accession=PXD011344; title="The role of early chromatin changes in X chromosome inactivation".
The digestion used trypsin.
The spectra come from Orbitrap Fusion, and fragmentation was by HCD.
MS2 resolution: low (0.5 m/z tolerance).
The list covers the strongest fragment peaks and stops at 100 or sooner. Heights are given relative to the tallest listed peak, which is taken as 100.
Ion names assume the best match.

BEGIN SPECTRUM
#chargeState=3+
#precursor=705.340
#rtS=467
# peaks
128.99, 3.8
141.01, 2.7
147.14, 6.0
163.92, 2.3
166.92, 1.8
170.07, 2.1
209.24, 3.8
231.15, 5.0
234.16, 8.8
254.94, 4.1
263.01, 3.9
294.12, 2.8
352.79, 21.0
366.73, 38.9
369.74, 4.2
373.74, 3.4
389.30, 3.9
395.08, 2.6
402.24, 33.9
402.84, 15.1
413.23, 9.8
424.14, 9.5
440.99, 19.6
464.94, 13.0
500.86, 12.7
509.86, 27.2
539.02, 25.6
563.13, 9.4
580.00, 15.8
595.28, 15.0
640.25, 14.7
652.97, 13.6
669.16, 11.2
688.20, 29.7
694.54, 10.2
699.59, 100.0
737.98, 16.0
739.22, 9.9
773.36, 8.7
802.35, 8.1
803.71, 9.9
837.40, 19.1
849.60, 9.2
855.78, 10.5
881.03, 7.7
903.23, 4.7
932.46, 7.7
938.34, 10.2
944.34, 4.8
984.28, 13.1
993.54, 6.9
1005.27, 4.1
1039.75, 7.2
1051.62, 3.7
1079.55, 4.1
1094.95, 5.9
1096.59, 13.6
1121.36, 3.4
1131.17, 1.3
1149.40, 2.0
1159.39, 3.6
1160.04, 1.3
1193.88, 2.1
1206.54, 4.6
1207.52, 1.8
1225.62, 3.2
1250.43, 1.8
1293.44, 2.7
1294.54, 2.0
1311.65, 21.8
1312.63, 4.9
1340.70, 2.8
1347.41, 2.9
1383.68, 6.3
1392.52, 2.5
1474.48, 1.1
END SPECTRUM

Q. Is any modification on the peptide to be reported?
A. No, none to report.

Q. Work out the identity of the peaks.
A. 147.14 y1, 234.16 y2, 366.73 b7++, 402.24 b8++, 413.23 a4, 424.14 y4, 500.86 b10-H2O++, 509.86 b10++, 580.00 b12-H2O++, 595.28 b6, 640.25 y6, 652.97 b13++, 688.20 b14++, 699.59 precursor-H2O+++, 737.98 b15++, 802.35 b16++, 938.34 y9, 984.28 b20++, 1079.55 y11-NH3, 1096.59 y11, 1206.54 y12-H2O, 1207.52 y12-H2O iso1, 1311.65 y13, 1312.63 y13 iso1

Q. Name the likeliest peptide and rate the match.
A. RGQVPGHASQGTQAVESSCSK
Confidence: very high

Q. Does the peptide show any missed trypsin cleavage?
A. The missed-cleavage count is 1, with no cut after R1.

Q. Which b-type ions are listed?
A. b6, b7, b8, b10, b13, b14, b15, b16 and b20.

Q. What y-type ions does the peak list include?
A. y1, y2, y4, y6, y9, y11 and y13.

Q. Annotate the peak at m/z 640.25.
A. m/z 640.25 is y6: the last 6 residues (ESSCSK), charge 1+.